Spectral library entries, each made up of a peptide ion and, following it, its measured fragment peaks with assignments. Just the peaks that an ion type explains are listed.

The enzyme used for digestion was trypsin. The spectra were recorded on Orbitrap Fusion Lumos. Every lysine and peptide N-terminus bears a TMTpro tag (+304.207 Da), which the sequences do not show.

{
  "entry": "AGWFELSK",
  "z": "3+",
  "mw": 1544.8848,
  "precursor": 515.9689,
  "mass": [120.08, 249.12, 277.12, 305.21, 376.25, 433.27, 451.32, 538.35, 591.36, 619.35, 651.44, 738.43, 762.46, 766.42, 780.48, 867.47, 895.46],
  "rel_int": [42, 4, 13, 10, 14, 35, 43, 100, 36, 77, 29, 14, 5, 39, 8, 4, 44],
  "ion": ["immonium F", "int FE-CO", "int FE", "tag ion", "b1", "b2", "y1", "y2", "a3", "b3", "y3", "a4", "y4-H2O", "b4", "y4", "a5", "b5"]
}
Assignment confidence: very high